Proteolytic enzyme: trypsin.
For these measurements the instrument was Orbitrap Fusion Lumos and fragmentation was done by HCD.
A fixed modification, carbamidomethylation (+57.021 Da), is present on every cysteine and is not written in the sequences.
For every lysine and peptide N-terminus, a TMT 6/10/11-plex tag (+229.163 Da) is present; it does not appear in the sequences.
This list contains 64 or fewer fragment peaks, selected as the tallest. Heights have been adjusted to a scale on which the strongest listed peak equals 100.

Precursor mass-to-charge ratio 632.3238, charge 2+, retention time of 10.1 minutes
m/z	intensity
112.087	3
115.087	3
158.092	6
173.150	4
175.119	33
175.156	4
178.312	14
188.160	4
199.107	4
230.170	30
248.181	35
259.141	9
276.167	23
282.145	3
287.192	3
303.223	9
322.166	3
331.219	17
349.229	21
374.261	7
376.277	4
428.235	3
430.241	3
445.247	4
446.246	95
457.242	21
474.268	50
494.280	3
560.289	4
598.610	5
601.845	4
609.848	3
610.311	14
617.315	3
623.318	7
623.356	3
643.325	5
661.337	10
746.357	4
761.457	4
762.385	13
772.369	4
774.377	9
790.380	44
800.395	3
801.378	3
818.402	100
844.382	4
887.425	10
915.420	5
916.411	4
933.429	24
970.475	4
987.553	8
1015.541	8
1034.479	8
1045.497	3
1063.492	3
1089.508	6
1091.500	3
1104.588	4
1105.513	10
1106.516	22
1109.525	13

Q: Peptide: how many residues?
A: 10 residues long.

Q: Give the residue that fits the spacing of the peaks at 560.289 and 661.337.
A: Observed difference: 101.048. Matching residue: threonine (T). Residue mass: 101.048.

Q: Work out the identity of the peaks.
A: 175.119 (y1), 276.167 (y2), 474.268 (y4), 818.402 (y8), 933.429 (y9), 331.219 (b1), 446.246 (b2), 560.289 (b4), 661.337 (b5), 790.380 (b6), 887.425 (b7), 158.092 (y1-NH3), 259.141 (y2-NH3), 457.242 (y4-NH3), 800.395 (y8-H2O), 801.378 (y8-NH3), 915.420 (y9-H2O), 916.411 (y9-NH3), 428.235 (b2-H2O), 643.325 (b5-H2O), 772.369 (b6-H2O), 970.475 (b8-H2O), 303.223 (a1), 762.385 (a6), 623.318 (prec-H2O 2+), 199.107 (int. PT), 112.087 (immonium R-NH3), 230.170 (cleaved tag)

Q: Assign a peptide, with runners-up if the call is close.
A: TN[+0.9840]GGTEPTTR, probability 0.99